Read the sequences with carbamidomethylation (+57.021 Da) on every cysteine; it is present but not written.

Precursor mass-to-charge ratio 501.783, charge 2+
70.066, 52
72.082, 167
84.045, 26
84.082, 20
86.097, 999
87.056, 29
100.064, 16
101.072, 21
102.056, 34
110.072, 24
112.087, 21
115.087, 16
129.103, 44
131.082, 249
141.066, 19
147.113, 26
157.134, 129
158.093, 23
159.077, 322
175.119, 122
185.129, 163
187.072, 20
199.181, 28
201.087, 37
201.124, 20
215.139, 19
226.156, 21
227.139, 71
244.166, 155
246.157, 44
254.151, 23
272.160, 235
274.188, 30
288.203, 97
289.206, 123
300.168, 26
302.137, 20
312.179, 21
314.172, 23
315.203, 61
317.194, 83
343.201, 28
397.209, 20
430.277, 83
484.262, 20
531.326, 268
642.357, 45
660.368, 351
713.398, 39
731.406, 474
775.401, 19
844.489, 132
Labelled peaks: 175.119 (y1) | 246.157 (y2) | 317.194 (y3) | 430.277 (y4) | 531.326 (y5) | 660.368 (y6) | 731.406 (y7) | 844.489 (y8) | 159.077 (b2) | 272.160 (b3) | 343.201 (b4) | 158.093 (y1-17) | 300.168 (y3-17) | 642.357 (y6-18) | 713.398 (y7-18) | 141.066 (b2-18) | 254.151 (b3-18) | 131.082 (a2) | 244.166 (a3) | 315.203 (a4) | 157.134 (int AL-28) | 185.129 (int AL) | 201.087 (int AE) | 215.139 (int TI) | 302.137 (int AET) | 314.172 (int LAE) | 84.045 (imm E-18) | 86.097 (imm L/I) | 102.056 (imm E) | 112.087 (imm R-17)
Interpretation: SALAETIAAR [99%]
Elemental formula: C42H75N13O15
Calculated monoisotopic mass: 1001.5506 Da
Bonds covered: 8 of 9
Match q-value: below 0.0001
Source protein: Bifunctional adenosylcobalamin biosynthesis protein (Pden_1568, A1B2C4)
Neutral mass: 1001.551 Da

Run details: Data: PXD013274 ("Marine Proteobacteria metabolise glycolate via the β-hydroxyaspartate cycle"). Sample species: Paracoccus denitrificans PD1222. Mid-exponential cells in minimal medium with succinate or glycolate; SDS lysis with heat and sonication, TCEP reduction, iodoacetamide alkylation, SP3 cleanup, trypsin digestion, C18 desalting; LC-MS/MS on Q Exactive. Recorded for this sample: strain: PD1222; material: cells; time: mid-exponential phase; extract: SDS lysate, tryptic peptides (SP3). The digest was prepared with trypsin. Instrument = Q Exactive.